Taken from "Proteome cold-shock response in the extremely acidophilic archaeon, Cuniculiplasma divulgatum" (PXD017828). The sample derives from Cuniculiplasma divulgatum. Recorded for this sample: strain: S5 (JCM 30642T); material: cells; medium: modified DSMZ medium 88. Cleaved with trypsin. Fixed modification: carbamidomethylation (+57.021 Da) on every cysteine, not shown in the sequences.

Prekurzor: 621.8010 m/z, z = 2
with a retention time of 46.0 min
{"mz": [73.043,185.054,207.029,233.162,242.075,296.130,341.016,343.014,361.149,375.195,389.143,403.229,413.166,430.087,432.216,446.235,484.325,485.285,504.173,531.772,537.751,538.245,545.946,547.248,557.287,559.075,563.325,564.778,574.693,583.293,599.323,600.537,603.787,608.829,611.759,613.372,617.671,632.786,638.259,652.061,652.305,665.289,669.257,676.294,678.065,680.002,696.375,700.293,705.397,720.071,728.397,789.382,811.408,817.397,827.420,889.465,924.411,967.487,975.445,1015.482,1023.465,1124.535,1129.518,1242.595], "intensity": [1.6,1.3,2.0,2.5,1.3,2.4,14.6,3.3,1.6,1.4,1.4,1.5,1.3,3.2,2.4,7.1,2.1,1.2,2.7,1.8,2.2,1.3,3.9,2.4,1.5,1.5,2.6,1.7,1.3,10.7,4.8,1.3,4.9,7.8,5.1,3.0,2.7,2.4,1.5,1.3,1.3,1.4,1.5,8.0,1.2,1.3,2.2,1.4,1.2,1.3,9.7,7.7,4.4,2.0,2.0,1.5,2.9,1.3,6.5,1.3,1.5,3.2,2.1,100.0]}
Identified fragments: y4 = 432.216 | y5 = 547.248 | y6 = 676.294 | y7 = 789.382 | y9 = 975.445 | y11 = 1129.518 | prec = 1242.595
Suggested sequence: IGPGEIEDAADR (confidence 90%)
Mods: none
Elemental formula: C51H83N15O21
Mass error: -1.1 ppm
Backbone bonds with an ion: 6 of 11
From protein: acetate--CoA ligase (CPM_0020, A0A1N5S075)
Position in protein: 510-521
Protein's organism: Cuniculiplasma divulgatum
Order not fixed by the main ion series: G2-P3, G4-E5, A9-R12